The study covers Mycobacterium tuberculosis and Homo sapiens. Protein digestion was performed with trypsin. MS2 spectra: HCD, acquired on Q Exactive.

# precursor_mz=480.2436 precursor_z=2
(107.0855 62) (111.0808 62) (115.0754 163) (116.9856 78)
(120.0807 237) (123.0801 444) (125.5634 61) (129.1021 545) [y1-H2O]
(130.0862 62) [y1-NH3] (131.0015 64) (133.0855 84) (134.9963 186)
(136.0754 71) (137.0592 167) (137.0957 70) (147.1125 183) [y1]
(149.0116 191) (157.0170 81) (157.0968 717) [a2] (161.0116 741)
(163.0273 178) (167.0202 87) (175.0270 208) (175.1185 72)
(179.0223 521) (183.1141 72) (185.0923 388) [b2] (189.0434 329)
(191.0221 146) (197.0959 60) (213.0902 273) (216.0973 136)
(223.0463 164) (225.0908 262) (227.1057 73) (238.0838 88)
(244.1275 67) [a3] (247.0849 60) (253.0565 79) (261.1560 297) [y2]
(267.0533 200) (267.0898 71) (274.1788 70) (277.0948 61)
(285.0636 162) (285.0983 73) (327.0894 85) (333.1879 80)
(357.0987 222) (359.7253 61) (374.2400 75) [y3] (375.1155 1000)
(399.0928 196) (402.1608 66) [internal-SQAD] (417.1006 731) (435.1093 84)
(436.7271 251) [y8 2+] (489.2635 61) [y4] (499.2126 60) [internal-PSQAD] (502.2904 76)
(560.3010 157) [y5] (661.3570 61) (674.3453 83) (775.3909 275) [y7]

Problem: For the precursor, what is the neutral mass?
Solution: Applying (m/z − 1.00728) × 2 yields 958.473 Da.

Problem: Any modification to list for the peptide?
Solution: No reportable modification.

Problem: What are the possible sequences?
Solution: {"SPSQADINK": 0.99}